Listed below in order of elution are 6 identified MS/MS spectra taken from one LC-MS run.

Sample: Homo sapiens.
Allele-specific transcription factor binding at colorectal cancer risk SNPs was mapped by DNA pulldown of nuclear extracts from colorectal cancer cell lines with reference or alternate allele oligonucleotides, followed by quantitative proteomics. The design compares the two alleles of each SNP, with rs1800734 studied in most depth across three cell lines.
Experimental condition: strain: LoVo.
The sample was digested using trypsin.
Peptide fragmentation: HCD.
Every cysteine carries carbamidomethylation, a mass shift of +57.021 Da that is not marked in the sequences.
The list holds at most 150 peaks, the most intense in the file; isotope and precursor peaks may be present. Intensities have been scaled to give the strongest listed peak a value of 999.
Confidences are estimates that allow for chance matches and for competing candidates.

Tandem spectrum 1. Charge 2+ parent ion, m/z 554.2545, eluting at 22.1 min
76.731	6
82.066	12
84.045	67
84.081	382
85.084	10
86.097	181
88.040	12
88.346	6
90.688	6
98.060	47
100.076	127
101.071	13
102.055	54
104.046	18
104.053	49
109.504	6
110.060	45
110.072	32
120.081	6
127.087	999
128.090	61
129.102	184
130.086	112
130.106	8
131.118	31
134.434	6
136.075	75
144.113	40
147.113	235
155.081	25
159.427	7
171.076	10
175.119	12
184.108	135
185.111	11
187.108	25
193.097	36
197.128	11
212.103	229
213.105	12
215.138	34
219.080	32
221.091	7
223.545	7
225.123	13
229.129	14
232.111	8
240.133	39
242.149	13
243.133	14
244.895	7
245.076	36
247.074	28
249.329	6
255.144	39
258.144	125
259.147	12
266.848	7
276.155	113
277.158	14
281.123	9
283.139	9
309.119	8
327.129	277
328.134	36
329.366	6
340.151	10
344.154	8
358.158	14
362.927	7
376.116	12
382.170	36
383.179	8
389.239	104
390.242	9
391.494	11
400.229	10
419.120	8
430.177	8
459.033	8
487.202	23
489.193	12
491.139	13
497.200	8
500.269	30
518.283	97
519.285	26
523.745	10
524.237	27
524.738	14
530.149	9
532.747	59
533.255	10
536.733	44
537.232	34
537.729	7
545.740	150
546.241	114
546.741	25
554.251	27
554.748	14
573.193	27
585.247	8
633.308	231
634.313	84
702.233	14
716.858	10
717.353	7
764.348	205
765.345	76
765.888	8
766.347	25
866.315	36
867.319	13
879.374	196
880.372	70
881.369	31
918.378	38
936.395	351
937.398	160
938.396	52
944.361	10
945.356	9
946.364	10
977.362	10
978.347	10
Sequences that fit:
* (+43.01)-KGDMDELEK (99%)
From protein: Structural maintenance of chromosomes protein 1A (SMC1A, Q14683)
Organism: Homo sapiens
Observed mass: 1106.494 Da
Peak identities: 84.045 -> Imm-E-H2O | 84.081 -> Imm-K-NH3 | 85.084 -> Imm-K-NH3 isotope | 86.097 -> Imm-L/I | 88.040 -> Imm-D | 102.055 -> Imm-E | 104.053 -> Imm-M | 129.102 -> y1-H2O | 130.086 -> y1-NH3 | 130.106 -> y1-H2O isotope | 144.113 -> a1 | 147.113 -> y1 | 212.103 -> b2-NH3 | 213.105 -> b2-NH3 isotope | 215.138 -> int(EL-CO) | 219.080 -> int(DM-CO) | 225.123 -> int(EL-H2O) | 229.129 -> b2 | 243.133 -> int(EL) | 245.076 -> int(DE) | 247.074 -> int(DM) | 258.144 -> y2-H2O | 259.147 -> y2-H2O isotope | 276.155 -> y2 | 277.158 -> y2 isotope | 327.129 -> b3-NH3 | 328.134 -> b3-NH3 isotope | 340.151 -> int(DEL-H2O) | 344.154 -> b3 | 358.158 -> int(DEL) | 376.116 -> int(MDE) | 389.239 -> y3 | 390.242 -> y3 isotope | 419.120 -> int(GDMD) | 487.202 -> int(DELE) | 500.269 -> y4-H2O | 518.283 -> y4 | 519.285 -> y4 isotope | 545.740 -> precursor-NH3++ | 546.241 -> precursor-NH3++ isotope | 546.741 -> precursor-NH3++ 2nd isotope | 554.251 -> precursor++ | 554.748 -> precursor++ isotope | 573.193 -> b5-NH3 | 633.308 -> y5 | 634.313 -> y5 isotope | 702.233 -> b6-NH3 | 764.348 -> y6 | 765.345 -> y6 isotope | 766.347 -> y6 2nd isotope | 879.374 -> y7 | 880.372 -> y7 isotope | 881.369 -> y7 2nd isotope | 918.378 -> y8-H2O | 936.395 -> y8 | 937.398 -> y8 isotope | 938.396 -> y8 2nd isotope | 944.361 -> b8-NH3 | 945.356 -> b8-NH3 isotope | 946.364 -> b8-NH3 2nd isotope

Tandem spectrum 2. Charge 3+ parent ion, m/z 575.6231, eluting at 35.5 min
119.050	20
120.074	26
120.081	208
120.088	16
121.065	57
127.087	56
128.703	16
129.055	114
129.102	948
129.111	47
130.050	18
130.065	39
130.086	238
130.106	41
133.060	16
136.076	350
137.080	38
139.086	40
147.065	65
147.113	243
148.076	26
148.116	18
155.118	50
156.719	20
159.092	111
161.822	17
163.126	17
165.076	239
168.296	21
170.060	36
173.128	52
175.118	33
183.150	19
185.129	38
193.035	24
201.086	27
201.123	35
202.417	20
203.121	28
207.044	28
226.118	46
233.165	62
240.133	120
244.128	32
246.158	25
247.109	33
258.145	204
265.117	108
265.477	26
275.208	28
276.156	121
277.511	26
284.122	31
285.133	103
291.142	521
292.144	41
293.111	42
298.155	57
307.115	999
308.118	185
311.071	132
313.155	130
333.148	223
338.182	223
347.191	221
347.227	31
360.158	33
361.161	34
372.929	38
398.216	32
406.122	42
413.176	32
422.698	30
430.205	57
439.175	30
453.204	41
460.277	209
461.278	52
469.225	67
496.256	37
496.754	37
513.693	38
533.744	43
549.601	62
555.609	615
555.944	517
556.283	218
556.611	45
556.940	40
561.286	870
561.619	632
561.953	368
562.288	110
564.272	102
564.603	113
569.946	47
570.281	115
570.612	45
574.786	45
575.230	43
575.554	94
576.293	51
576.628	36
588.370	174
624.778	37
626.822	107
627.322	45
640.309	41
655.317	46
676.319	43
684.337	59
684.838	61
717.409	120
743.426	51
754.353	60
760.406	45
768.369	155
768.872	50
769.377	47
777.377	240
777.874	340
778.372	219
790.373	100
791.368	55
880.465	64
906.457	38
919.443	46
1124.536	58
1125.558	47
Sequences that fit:
* (+43.01)-KWDKDEYEKLAEK (98%)
From protein: Zinc finger matrin-type protein 2 (ZMAT2, Q96NC0)
Organism: Homo sapiens
Observed mass: 1723.847 Da
Peak identities: 129.102 -> y1-H2O | 130.065 -> y2-NH3++ | 130.086 -> y1-NH3 | 136.076 -> Imm-Y | 137.080 -> Imm-Y isotope | 147.113 -> y1 | 148.116 -> y1 isotope | 159.092 -> Imm-W | 258.145 -> y2-H2O | 276.156 -> y2 | 347.191 -> y3 | 430.205 -> int(WDK) | 460.277 -> y4 | 461.278 -> y4 isotope | 496.256 -> y8-H2O++ | 496.754 -> y8-H2O++ isotope | 569.946 -> precursor-NH3+++ | 588.370 -> y5 | 624.778 -> b9-NH3++ | 626.822 -> y10++ | 627.322 -> y10++ isotope | 684.337 -> y11++ | 684.838 -> y11++ isotope | 717.409 -> y6 | 768.369 -> y12-H2O++ | 768.872 -> y12-H2O++ isotope | 769.377 -> y12-H2O++ 2nd isotope | 777.377 -> y12++ | 777.874 -> y12++ isotope | 778.372 -> y12++ 2nd isotope | 880.465 -> y7 | 1124.536 -> y9

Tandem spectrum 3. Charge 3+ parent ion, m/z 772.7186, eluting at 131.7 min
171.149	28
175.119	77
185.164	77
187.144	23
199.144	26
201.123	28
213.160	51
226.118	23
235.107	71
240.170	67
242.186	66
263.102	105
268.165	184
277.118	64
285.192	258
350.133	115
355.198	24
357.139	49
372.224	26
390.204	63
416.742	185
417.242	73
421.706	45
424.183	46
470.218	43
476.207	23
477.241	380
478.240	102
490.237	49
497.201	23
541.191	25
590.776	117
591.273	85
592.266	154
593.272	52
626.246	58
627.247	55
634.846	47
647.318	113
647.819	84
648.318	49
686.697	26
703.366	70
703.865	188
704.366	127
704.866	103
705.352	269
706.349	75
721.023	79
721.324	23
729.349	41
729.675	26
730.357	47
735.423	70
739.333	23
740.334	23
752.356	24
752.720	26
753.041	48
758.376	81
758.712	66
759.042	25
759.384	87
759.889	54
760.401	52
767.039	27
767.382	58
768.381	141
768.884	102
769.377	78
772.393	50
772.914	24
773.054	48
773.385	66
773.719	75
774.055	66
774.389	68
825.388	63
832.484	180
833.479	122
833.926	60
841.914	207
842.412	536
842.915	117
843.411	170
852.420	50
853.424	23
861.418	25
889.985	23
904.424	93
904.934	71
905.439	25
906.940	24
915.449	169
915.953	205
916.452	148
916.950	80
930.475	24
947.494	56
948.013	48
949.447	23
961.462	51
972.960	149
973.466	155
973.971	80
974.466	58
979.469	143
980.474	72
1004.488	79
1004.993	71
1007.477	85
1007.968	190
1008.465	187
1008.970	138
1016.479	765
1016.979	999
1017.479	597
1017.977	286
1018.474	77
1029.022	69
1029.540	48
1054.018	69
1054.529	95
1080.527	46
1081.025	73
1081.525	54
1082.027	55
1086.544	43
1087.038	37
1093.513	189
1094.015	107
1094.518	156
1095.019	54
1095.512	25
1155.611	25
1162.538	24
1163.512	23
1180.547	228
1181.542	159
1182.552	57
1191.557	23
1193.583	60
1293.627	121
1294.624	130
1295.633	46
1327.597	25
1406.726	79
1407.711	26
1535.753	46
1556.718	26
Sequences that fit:
* (+43.01)-IKSDFFELLSNHHLDSQSR (99%)
From protein: Transcription elongation regulator 1 (TCERG1, O14776)
Organism: Homo sapiens
Observed mass: 2315.134 Da
Peak identities: 175.119 -> y1 | 201.123 -> int(LS) | 235.107 -> int(DF-CO) | 263.102 -> int(DF) | 268.165 -> b2-NH3 | 277.118 -> int(FE) | 285.192 -> b2 | 350.133 -> int(SDF) | 355.198 -> b3-NH3 | 372.224 -> b3 | 390.204 -> int(FEL) | 421.706 -> y7++ | 424.183 -> int(FFE) | 477.241 -> y4 | 478.240 -> y4 isotope | 490.237 -> y8++ | 497.201 -> int(SDFF) | 590.776 -> y10++ | 591.273 -> y10++ isotope | 592.266 -> y5 | 593.272 -> y5 isotope | 647.318 -> y11++ | 647.819 -> y11++ isotope | 648.318 -> y11++ 2nd isotope | 703.865 -> y12++ | 704.366 -> y12++ isotope | 704.866 -> y12++ 2nd isotope | 705.352 -> y6 | 706.349 -> y6 isotope | 729.349 -> b12-NH3++ | 767.039 -> precursor-NH3+++ | 768.381 -> y13++ | 768.884 -> y13++ isotope | 825.388 -> y7-NH3 | 841.914 -> y14++ | 842.412 -> y7 | 843.411 -> y7 isotope | 906.940 -> y15-NH3++ | 915.449 -> y15++ | 915.953 -> y15++ isotope | 916.452 -> y15++ 2nd isotope | 916.950 -> y15++ 3rd isotope | 961.462 -> y8-H2O | 972.960 -> y16++ | 973.466 -> y16++ isotope | 973.971 -> y16++ 2nd isotope | 974.466 -> y16++ 3rd isotope | 979.469 -> y8 | 980.474 -> y8 isotope | 1007.477 -> y17-H2O++ | 1007.968 -> y17-NH3++ | 1008.465 -> y17-NH3++ isotope | 1008.970 -> y17-NH3++ 2nd isotope | 1016.479 -> y17++ | 1016.979 -> y17++ isotope | 1017.479 -> y17++ 2nd isotope | 1017.977 -> y17++ 3rd isotope | 1080.527 -> y18++ | 1081.025 -> y18++ isotope | 1081.525 -> y18++ 2nd isotope | 1082.027 -> y18++ 3rd isotope | 1093.513 -> y9 | 1094.518 -> y9 isotope | 1095.512 -> y9 2nd isotope | 1162.538 -> y10-H2O | 1163.512 -> y10-NH3 | 1180.547 -> y10 | 1181.542 -> y10 isotope | 1182.552 -> y10 2nd isotope | 1293.627 -> y11 | 1294.624 -> y11 isotope | 1295.633 -> y11 2nd isotope | 1535.753 -> y13

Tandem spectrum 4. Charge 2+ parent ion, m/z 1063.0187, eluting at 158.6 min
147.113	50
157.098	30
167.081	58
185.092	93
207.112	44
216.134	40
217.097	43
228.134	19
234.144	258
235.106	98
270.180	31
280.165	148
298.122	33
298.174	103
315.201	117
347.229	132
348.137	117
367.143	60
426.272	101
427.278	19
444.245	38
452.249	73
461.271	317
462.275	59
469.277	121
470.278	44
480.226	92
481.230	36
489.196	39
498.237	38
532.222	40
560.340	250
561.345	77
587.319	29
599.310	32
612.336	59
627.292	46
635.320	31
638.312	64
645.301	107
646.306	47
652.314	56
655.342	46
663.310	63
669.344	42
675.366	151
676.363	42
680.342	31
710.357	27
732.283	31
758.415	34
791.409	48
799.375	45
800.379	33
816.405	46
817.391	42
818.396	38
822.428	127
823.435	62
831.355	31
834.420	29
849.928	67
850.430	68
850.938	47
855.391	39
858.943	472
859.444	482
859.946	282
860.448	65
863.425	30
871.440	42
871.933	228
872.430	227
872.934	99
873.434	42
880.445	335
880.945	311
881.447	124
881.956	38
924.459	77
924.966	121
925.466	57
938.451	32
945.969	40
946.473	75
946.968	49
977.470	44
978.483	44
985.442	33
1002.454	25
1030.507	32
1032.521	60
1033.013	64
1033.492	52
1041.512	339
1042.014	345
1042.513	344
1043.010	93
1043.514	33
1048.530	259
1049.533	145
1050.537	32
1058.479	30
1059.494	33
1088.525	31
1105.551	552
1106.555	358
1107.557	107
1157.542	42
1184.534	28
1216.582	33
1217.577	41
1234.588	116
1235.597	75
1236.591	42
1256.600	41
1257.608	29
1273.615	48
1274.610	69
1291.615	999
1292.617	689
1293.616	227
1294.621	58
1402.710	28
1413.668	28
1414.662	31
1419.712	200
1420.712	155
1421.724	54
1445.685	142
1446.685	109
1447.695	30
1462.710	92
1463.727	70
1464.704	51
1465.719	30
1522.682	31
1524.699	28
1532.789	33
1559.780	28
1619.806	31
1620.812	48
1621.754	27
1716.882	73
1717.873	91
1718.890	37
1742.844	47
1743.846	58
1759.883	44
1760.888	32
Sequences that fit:
* FSMPSLK(+43.01)GEGPEFDVNLSK (99%)
From protein: Neuroblast differentiation-associated protein AHNAK (AHNAK, Q09666)
Organism: Homo sapiens
Observed mass: 2124.023 Da
Peak identities: 147.113 -> y1 | 157.098 -> int(PS-CO) | 167.081 -> int(PS-H2O) | 185.092 -> int(PS) | 207.112 -> a2 | 216.134 -> y2-H2O | 217.097 -> b2-H2O | 228.134 -> int(NL) | 234.144 -> y2 | 235.106 -> b2 | 280.165 -> int(PSL-H2O) | 298.174 -> int(PSL) | 347.229 -> y3 | 348.137 -> b3-H2O | 444.245 -> y4-NH3 | 461.271 -> y4 | 462.275 -> y4 isotope | 469.277 -> int(PSLK(+43.01)) | 470.278 -> int(PSLK(+43.01)) isotope | 489.196 -> int(PEFD) | 532.222 -> b5-H2O | 560.340 -> y5 | 561.345 -> y5 isotope | 635.320 -> a6 | 645.301 -> b6-H2O | 646.306 -> b6-H2O isotope | 655.342 -> int(PSLK(+43.01)GE) | 663.310 -> b6 | 675.366 -> y6 | 676.363 -> y6 isotope | 816.405 -> b7-H2O | 817.391 -> b7-NH3 | 818.396 -> b7-NH3 isotope | 822.428 -> y7 | 823.435 -> y7 isotope | 834.420 -> b7 | 871.440 -> y16-H2O++ | 871.933 -> y16-NH3++ | 872.430 -> y16-NH3++ isotope | 872.934 -> y16-NH3++ 2nd isotope | 873.434 -> y16-NH3++ 3rd isotope | 880.445 -> y16++ | 880.945 -> y16++ isotope | 881.447 -> y16++ 2nd isotope | 881.956 -> y16++ 3rd isotope | 945.969 -> y17++ | 946.473 -> y17++ isotope | 946.968 -> y17++ 2nd isotope | 1048.530 -> y9 | 1049.533 -> y9 isotope | 1050.537 -> y9 2nd isotope | 1059.494 -> b10-H2O | 1088.525 -> y10-NH3 | 1105.551 -> y10 | 1106.555 -> y10 isotope | 1107.557 -> y10 2nd isotope | 1216.582 -> y11-H2O | 1217.577 -> y11-NH3 | 1234.588 -> y11 | 1235.597 -> y11 isotope | 1236.591 -> y11 2nd isotope | 1273.615 -> y12-H2O | 1274.610 -> y12-H2O isotope | 1291.615 -> y12 | 1292.617 -> y12 isotope | 1293.616 -> y12 2nd isotope | 1294.621 -> y12 3rd isotope | 1445.685 -> y13-NH3 | 1446.685 -> y13-NH3 isotope | 1447.695 -> y13-NH3 2nd isotope | 1462.710 -> y13 | 1742.844 -> y16-NH3 | 1743.846 -> y16-NH3 isotope | 1759.883 -> y16 | 1760.888 -> y16 isotope

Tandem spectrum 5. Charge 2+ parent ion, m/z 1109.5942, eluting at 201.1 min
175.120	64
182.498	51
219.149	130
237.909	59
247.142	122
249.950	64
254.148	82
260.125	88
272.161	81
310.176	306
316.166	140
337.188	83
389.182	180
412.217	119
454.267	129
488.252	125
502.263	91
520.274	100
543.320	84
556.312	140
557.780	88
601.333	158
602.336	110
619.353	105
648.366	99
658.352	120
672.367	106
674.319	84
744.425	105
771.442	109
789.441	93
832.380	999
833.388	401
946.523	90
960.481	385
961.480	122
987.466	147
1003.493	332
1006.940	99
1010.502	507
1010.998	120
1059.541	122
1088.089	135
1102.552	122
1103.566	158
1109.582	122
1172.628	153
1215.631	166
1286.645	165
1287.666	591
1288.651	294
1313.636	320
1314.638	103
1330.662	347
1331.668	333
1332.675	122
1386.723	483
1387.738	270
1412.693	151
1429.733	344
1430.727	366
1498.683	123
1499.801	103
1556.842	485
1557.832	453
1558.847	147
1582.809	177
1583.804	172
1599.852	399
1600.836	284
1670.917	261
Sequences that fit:
* VFSATLGLVDIVK(+43.01)GTNSYYK (99%)
From protein: Poly [ADP-ribose] polymerase 1 (PARP1, P09874)
Organism: Homo sapiens
Observed mass: 2217.174 Da
Peak identities: 219.149 -> a2 | 247.142 -> b2 | 254.148 -> int(TLG-H2O) | 260.125 -> int(SAT) | 272.161 -> int(TLG) | 310.176 -> y2 | 316.166 -> b3-H2O | 488.252 -> b5-H2O | 601.333 -> b6-H2O | 602.336 -> b6-H2O isotope | 619.353 -> b6 | 658.352 -> b7-H2O | 674.319 -> y5 | 771.442 -> b8-H2O | 789.441 -> b8 | 832.380 -> y7 | 833.388 -> y7 isotope | 1003.493 -> y8 | 1102.552 -> y9 | 1215.631 -> y10 | 1313.636 -> y11-NH3 | 1314.638 -> y11-NH3 isotope | 1330.662 -> y11 | 1331.668 -> y11 isotope | 1332.675 -> y11 2nd isotope | 1412.693 -> y12-NH3 | 1429.733 -> y12 | 1430.727 -> y12 isotope | 1582.809 -> y14-NH3 | 1583.804 -> y14-NH3 isotope | 1599.852 -> y14

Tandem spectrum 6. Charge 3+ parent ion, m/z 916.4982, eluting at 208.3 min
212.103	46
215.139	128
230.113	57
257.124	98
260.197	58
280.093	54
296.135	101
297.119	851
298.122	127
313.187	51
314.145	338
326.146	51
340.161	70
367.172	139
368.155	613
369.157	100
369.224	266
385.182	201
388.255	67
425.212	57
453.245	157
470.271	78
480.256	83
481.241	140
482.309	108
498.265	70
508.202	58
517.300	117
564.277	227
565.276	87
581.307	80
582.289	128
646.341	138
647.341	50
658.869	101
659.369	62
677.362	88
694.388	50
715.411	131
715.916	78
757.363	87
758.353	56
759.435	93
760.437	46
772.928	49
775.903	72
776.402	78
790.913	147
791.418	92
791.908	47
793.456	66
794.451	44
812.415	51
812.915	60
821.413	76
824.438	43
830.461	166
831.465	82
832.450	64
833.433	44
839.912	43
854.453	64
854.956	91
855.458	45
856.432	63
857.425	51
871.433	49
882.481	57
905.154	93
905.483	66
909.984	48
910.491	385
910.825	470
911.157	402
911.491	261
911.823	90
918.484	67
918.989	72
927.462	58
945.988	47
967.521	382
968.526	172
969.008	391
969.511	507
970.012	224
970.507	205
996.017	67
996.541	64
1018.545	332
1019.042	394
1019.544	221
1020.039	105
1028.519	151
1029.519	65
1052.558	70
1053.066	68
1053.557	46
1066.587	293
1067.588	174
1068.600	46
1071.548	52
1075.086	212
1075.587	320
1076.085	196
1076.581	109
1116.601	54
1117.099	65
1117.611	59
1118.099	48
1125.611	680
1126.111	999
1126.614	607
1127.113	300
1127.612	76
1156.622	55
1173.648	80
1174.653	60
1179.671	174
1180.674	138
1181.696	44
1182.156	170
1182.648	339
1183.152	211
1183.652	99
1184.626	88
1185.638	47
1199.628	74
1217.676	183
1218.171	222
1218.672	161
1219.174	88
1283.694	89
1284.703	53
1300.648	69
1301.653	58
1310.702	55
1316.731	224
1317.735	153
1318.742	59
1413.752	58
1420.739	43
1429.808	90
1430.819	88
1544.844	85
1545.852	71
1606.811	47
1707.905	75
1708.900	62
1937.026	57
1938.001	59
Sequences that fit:
* QGQAITLVTQYDIHLVHAIEEQIK (99%)
From protein: Probable ATP-dependent RNA helicase DDX49 (DDX49, Q9Y6V7)
Organism: Homo sapiens
Observed mass: 2746.473 Da
Peak identities: 212.103 -> int(TQ-H2O) | 215.139 -> int(IT) | 230.113 -> int(TQ) | 257.124 -> int(GQA) | 260.197 -> y2 | 296.135 -> b3-H2O | 297.119 -> b3-NH3 | 298.122 -> b3-NH3 isotope | 313.187 -> int(QAI) | 314.145 -> b3 | 367.172 -> b4-H2O | 368.155 -> b4-NH3 | 369.157 -> b4-NH3 isotope | 385.182 -> b4 | 388.255 -> y3 | 470.271 -> a5 | 480.256 -> b5-H2O | 481.241 -> b5-NH3 | 498.265 -> b5 | 508.202 -> int(TQYD) | 517.300 -> y4 | 581.307 -> b6-H2O | 582.289 -> b6-NH3 | 646.341 -> y5 | 647.341 -> y5 isotope | 658.869 -> y11++ | 659.369 -> y11++ isotope | 694.388 -> b7-H2O | 715.411 -> y12++ | 715.916 -> y12++ isotope | 772.928 -> y13++ | 775.903 -> b14-H2O++ | 776.402 -> b14-H2O++ isotope | 793.456 -> b8-H2O | 830.461 -> y7 | 831.465 -> y7 isotope | 832.450 -> b15-H2O++ | 854.453 -> y14++ | 854.956 -> y14++ isotope | 855.458 -> y14++ 2nd isotope | 910.491 -> precursor-H2O+++ | 910.825 -> precursor-H2O+++ isotope | 911.157 -> precursor-H2O+++ 2nd isotope | 911.491 -> precursor-H2O+++ 3rd isotope | 918.484 -> y15++ | 918.989 -> y15++ isotope | 967.521 -> y8 | 968.526 -> y8 isotope | 969.008 -> y16++ | 969.511 -> y16++ isotope | 970.012 -> y16++ 2nd isotope | 970.507 -> y16++ 3rd isotope | 1018.545 -> y17++ | 1019.042 -> y17++ isotope | 1019.544 -> y17++ 2nd isotope | 1020.039 -> y17++ 3rd isotope | 1066.587 -> y9 | 1067.588 -> y9 isotope | 1068.600 -> y9 2nd isotope | 1075.086 -> y18++ | 1075.587 -> y18++ isotope | 1076.085 -> y18++ 2nd isotope | 1076.581 -> y18++ 3rd isotope | 1116.601 -> y19-H2O++ | 1117.099 -> y19-H2O++ isotope | 1125.611 -> y19++ | 1126.111 -> y19++ isotope | 1126.614 -> y19++ 2nd isotope | 1127.113 -> y19++ 3rd isotope | 1173.648 -> y20-NH3++ | 1179.671 -> y10 | 1180.674 -> y10 isotope | 1182.156 -> y20++ | 1182.648 -> y20++ isotope | 1183.152 -> y20++ 2nd isotope | 1183.652 -> y20++ 3rd isotope | 1217.676 -> y21++ | 1218.171 -> y21++ isotope | 1218.672 -> y21++ 2nd isotope | 1219.174 -> y21++ 3rd isotope | 1300.648 -> b12-H2O | 1301.653 -> b12-H2O isotope | 1316.731 -> y11 | 1317.735 -> y11 isotope | 1318.742 -> y11 2nd isotope | 1429.808 -> y12 | 1430.819 -> y12 isotope | 1544.844 -> y13 | 1545.852 -> y13 isotope | 1707.905 -> y14 | 1708.900 -> y14 isotope | 1937.026 -> y16